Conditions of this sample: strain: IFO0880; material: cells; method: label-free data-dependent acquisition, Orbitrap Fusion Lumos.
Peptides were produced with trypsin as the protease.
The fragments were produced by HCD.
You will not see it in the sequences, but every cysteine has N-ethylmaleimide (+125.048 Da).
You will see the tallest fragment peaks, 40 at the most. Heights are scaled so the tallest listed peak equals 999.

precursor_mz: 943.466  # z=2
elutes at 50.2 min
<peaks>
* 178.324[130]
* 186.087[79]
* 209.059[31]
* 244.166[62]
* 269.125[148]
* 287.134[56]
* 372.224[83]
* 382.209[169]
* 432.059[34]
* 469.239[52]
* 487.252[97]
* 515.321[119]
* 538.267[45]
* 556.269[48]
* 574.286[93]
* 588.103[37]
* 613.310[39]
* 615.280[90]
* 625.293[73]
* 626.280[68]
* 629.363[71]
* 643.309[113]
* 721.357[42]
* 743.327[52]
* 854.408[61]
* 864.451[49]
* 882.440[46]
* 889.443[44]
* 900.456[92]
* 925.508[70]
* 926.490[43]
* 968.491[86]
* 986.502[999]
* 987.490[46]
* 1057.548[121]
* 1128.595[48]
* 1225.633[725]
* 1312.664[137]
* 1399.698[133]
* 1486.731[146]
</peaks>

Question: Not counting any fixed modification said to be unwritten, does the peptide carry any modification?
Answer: Yes. What should be reported: deamidation on N16.

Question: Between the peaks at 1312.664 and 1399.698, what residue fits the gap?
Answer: Observed 87.034, residue mass 87.032, matched to serine (S).

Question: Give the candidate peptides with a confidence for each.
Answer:
  NATLSSSPAAPPAFSN[Deamidated]GAPK, probability 0.90

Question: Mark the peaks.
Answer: {"186.087": "b2", "244.166": "y2", "269.125": "b3-18", "287.134": "b3", "372.224": "y4", "382.209": "b4-18", "469.239": "b5-18", "487.252": "b5", "556.269": "b6-18", "574.286": "b6", "613.310": "y13(2+)", "615.280": "internal PPAFSN[Deamidated]", "643.309": "b7-18", "721.357": "y7", "882.440": "b10-18", "889.443": "y9", "900.456": "b10", "968.491": "y10-18", "986.502": "y10", "1057.548": "y11", "1128.595": "y12", "1225.633": "y13", "1312.664": "b14", "1399.698": "b15", "1486.731": "y16"}